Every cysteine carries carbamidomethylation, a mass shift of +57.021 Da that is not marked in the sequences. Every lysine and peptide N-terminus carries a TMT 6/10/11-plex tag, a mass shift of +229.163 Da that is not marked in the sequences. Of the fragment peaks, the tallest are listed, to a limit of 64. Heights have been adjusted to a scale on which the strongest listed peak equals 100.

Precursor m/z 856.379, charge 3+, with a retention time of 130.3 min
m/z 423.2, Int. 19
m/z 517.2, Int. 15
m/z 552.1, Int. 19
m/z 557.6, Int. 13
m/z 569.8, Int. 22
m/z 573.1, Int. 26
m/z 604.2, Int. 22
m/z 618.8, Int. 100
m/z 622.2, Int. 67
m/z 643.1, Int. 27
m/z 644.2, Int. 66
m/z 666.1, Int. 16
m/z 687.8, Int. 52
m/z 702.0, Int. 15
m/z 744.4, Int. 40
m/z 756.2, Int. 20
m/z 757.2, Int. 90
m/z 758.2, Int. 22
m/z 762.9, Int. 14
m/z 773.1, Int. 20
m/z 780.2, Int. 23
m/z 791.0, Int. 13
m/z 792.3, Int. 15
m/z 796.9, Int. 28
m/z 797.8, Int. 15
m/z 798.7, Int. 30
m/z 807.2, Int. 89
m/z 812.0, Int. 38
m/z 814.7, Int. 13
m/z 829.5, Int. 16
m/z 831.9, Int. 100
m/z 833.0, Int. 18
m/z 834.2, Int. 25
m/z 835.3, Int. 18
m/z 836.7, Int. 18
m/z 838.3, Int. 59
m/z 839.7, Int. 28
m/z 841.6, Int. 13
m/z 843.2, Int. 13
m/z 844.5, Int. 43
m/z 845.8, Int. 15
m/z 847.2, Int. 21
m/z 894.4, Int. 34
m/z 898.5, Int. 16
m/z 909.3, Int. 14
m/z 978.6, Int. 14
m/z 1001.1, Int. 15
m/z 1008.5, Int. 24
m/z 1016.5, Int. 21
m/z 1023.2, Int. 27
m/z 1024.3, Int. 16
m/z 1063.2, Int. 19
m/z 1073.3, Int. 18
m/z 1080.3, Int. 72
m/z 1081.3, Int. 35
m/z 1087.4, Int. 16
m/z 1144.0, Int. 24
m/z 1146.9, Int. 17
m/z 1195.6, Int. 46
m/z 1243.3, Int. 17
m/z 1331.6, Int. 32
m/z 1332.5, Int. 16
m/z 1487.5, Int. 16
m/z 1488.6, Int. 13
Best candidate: SM[Oxidation]S[Phospho]APSDLEMIGNEDLEFTR - uncertain; or S[Phospho]M[Oxidation]SAPSDLEMIGNEDLEFTR - outside chance; or SM[Oxidation]SAPS[Phospho]DLEMIGNEDLEFTR - outside chance
Too few site-determining ions to place the modification firmly.
Source protein: HECT domain E3 ubiquitin protein ligase 4 (Hectd4, E9Q2E4)
Position in protein: 1528-1547
Taxon: Mus musculus
Interpreted peaks (best match):
423.2,y3
552.1,y4
780.2,y6
909.3,y7
1080.3,y9
841.6,y14++
1243.3,b9
687.8,b10++
1487.5,b11
744.4,b11++
773.1,b12++
894.4,b14++
1008.5,b16++
1073.3,b17++
1146.9,b18++
604.2,b4-H3PO4
1016.5,b8-H3PO4
1081.3,y9 isotope
1488.6,b11 isotope

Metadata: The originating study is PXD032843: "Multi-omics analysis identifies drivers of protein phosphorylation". Species sampled: Mus musculus. Experimental condition: strain: Collaborative Cross strains (mixed in multiplex); material: liver; treatment: fasted 6 hours; extract: Fe-NTA phosphopeptide enrichment; multiplexed samples: male and female mice of 58 Collaborative Cross strains plus pooled reference. Cleaved with trypsin. Peptide fragmentation: CID. Fragment masses are of low resolution, good to about 0.5 m/z.